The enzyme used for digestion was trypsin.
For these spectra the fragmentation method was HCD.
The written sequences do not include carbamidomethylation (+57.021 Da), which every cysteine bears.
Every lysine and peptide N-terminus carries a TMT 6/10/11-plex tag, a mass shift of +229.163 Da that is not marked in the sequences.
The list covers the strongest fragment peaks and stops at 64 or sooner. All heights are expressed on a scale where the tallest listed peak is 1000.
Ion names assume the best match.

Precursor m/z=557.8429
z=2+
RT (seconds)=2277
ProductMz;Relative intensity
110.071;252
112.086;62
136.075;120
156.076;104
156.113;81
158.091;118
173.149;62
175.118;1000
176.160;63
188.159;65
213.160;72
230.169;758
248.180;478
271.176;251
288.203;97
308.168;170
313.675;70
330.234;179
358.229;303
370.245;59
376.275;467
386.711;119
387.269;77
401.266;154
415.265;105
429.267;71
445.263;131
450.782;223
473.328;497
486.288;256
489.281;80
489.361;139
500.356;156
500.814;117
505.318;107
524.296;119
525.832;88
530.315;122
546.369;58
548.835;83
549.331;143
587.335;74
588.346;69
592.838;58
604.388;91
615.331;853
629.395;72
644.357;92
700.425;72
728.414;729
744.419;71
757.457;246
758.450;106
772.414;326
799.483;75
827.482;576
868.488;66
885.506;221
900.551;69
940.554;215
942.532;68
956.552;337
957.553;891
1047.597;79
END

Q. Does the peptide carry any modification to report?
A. No, none to report.

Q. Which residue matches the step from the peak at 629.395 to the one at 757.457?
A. The difference is 128.062, which corresponds to glutamine (Q), residue mass 128.059.

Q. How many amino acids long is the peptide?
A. Residue count: 7.

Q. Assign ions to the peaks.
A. 175.118 = y(1)+ +R, 288.203 = y(2)+ +L, 387.269 = y(3)+ +V, 500.356 = y(4)+ +I, 629.395 = y(5)+ +E, 757.457 = y(6)+ +Q, 358.229 = b(1)+ +Q, 486.288 = b(2)+ +Q, 615.331 = b(3)+ +E, 728.414 = b(4)+ +I, 827.482 = b(5)+ +V, 158.091 = y(1)-NH3+, 271.176 = y(2)-NH3+, 370.245 = y(3)-NH3+, 330.234 = a(1)+, 587.335 = a(3)+, 799.483 = a(5)+, 548.835 = precursor-H2O++, 549.331 = precursor-NH3++, 213.160 = int IV, 112.086 = Imm-R-NH3, 230.169 = whole tag

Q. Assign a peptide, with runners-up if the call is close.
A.
- QQEIVLR	99%

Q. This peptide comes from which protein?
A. Kinesin-like protein KIF21B (Kif21b, Q9QXL1, Mus musculus), residues 808 to 814.

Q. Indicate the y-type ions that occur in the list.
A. y1, y2, y3, y4, y5 and y6.

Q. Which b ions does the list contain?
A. b1, b2, b3, b4 and b5.